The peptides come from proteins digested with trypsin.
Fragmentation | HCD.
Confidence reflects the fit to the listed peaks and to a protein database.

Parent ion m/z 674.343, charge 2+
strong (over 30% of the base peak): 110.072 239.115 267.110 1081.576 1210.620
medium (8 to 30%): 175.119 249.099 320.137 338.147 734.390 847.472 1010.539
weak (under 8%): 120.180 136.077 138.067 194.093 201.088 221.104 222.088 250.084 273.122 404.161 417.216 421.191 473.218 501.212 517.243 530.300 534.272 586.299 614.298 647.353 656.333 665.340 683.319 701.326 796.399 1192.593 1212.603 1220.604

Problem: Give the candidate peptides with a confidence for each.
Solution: HEAYLSILMDR (confidence 99%)

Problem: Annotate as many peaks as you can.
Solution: 110.072 imm(H), 136.077 imm(Y), 175.119 y1, 201.088 internal EA, 239.115 a2, 249.099 b2-H2O, 267.110 b2, 273.122 y2-NH3, 320.137 b3-H2O, 338.147 b3, 404.161 y3-NH3, 421.191 y3, 473.218 a4, 501.212 b4, 517.243 y4-NH3, 534.272 y4, 586.299 a5, 614.298 b5, 647.353 y5, 665.340 prec-H2O++, 683.319 b6-H2O, 701.326 b6, 734.390 y6, 796.399 b7-H2O, 847.472 y7, 1010.539 y8, 1081.576 y9, 1210.620 y10

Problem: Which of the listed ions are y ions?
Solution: y1, y3, y4, y5, y6, y7, y8, y9 and y10.

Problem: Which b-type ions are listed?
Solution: b2, b3, b4, b5 and b6.